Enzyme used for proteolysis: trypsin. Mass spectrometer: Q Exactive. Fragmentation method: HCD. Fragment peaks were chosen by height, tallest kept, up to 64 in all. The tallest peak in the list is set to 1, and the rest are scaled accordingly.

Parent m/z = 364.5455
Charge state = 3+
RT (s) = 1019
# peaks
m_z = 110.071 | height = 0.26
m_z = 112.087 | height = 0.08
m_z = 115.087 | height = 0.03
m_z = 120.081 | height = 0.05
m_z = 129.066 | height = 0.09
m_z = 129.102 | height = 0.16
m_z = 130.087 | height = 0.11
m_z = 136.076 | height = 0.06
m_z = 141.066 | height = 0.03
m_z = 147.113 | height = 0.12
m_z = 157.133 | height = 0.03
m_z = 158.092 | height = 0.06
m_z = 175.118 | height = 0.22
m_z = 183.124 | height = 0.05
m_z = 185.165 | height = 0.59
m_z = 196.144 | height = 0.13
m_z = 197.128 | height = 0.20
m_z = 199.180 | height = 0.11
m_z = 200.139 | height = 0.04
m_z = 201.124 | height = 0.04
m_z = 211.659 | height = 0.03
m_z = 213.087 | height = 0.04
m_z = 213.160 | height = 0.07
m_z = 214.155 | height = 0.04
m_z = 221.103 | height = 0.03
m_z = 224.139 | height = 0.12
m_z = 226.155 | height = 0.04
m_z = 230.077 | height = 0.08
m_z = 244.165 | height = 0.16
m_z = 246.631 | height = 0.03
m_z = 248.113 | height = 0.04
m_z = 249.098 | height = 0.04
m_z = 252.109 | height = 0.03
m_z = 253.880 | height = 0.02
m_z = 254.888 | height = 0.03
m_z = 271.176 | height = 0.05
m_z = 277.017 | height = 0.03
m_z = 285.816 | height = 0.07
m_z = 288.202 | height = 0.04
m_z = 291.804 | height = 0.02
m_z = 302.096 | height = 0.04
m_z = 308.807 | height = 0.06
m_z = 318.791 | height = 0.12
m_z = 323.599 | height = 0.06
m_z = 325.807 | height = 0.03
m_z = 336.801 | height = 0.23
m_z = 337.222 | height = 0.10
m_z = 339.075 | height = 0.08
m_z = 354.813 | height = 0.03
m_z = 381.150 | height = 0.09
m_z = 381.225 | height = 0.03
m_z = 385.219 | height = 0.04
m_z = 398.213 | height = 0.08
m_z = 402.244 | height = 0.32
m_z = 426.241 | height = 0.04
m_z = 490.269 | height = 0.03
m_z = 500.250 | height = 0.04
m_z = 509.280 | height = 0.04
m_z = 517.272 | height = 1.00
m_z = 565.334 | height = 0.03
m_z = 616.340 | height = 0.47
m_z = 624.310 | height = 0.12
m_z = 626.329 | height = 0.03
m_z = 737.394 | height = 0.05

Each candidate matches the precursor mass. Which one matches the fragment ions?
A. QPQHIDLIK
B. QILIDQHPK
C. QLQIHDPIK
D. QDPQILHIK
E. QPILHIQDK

Final answer: B, QILIDQHPK.

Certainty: near certain, 99%
Explained peaks: 110.071 -> immonium H; 129.102 -> y1-H2O; 130.087 -> y1-NH3; 147.113 -> y1; 214.155 -> a2; 224.139 -> b2-H2O; 226.155 -> y2-H2O; 244.165 -> y2; 246.631 -> y4-NH3^2; 337.222 -> b3-H2O; 381.225 -> y3; 509.280 -> y4; 565.334 -> b5-H2O; 624.310 -> y5; 737.394 -> y6